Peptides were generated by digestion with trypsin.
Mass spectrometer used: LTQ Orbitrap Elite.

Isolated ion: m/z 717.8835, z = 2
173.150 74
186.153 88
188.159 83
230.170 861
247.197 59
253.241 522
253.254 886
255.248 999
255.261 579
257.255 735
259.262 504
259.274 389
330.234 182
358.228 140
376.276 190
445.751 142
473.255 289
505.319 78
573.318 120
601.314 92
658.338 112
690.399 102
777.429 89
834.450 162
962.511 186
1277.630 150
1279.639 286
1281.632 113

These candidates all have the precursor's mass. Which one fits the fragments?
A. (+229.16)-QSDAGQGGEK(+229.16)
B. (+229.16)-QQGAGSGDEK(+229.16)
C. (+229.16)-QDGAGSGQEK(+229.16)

Select C ((+229.16)-QDGAGSGQEK(+229.16)).

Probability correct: 99%
Peak annotations:
whole tag 230.17
a_1 330.23
b_1 358.23
y_1 376.28
b_2 473.26
y_2 505.32
a_4 573.32
b_4 601.31
b_5 658.34
y_4 690.40
y_5 777.43
y_6 834.45
y_8 962.51